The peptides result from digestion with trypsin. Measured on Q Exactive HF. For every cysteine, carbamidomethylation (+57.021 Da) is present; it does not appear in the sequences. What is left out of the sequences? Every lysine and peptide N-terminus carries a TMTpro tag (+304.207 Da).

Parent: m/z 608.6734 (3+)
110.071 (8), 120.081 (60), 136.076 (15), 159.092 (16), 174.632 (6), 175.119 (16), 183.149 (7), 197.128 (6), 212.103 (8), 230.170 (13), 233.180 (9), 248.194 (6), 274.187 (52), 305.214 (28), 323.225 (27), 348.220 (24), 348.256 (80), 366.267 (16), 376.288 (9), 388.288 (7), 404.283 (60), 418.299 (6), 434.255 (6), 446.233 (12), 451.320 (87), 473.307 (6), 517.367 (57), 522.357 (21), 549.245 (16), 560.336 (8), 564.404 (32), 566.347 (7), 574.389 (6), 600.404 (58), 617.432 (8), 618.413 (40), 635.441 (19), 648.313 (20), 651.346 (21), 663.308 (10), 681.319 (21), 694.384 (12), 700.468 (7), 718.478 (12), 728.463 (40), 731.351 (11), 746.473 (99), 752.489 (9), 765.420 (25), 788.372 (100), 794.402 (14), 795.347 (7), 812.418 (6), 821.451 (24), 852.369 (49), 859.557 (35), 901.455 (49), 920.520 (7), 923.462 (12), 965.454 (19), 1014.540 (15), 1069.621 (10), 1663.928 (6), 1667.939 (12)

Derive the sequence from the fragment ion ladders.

The precursor has m/z 608.6734 and charge 3+, which gives a neutral mass of 1822.998 Da.

y series from the C-terminal end, starting value H2O + H+ (19.018):
y1 175.119: +156.101 = R
y2 274.187: +99.068 = V
y4 549.245: +275.058 = a gap that fits C(+57.02) + D (order open)
y5 648.313: +99.068 = V
y6 795.347: +147.034 = M(+15.99)
y7 852.369: +57.022 = G
y8 965.454: +113.085 = L/I
The last y ion falls 858.55 short of MH+, which corresponds to residues left unassigned

From a start of one proton (1.007), the b ions read from the N-terminal end:
b1 404.283: +403.276 = V with the terminal +304.21
b2 517.367: +113.084 = L/I
b3 618.413: +101.046 = T
b4 746.473: +128.060 = Q
b5 859.557: +113.084 = L/I

Combined: VLTQLLGM(+15.99)V[gap 275.058]VR. These steps give only the mass of each gap. I and L are not distinguished.

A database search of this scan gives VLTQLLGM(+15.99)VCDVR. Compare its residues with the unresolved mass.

Gap 275.058 -> C(+57.02)D (275.058)
Total: 1822.997 Da calculated, 1822.998 Da from the precursor.

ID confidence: almost certain
Matched peaks:
175.119 → y1
274.187 → y2
549.245 → y4
648.313 → y5
795.347 → y6
852.369 → y7
965.454 → y8
404.283 → b1
517.367 → b2
618.413 → b3
746.473 → b4
859.557 → b5
731.351 → y6-CH4SO
788.372 → y7-CH4SO
901.455 → y8-CH4SO
1014.540 → y9-CH4SO
600.404 → b3-H2O
728.463 → b4-H2O
376.288 → a1
718.478 → a4
305.214 → cleaved tag